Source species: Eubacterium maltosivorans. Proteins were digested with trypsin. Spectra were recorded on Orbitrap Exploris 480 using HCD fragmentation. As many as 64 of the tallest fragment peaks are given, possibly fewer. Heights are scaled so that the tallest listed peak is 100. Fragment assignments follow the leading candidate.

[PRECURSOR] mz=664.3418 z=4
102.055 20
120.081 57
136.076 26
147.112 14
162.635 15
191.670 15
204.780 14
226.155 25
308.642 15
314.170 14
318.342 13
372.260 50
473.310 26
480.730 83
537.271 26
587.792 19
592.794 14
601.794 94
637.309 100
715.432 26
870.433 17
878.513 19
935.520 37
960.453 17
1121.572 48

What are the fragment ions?
102.055 E immonium
120.081 F immonium
136.076 Y immonium
147.112 y1
226.155 internal-PK
314.170 internal-LEA
372.260 y3
473.310 y4
480.730 b8²⁺
537.271 b9²⁺
592.794 b10-H2O²⁺
601.794 b10²⁺
637.309 b11²⁺
715.432 y6
935.520 y8
960.453 b8
1121.572 y10

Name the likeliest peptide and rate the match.
HIHLSQEDLEALFGEGYELTPKK
Reliability: 0.99

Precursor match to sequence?
The error is -0.3 ppm relative to the theoretical m/z of 664.3420.

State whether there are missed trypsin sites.
1 in total, after K22.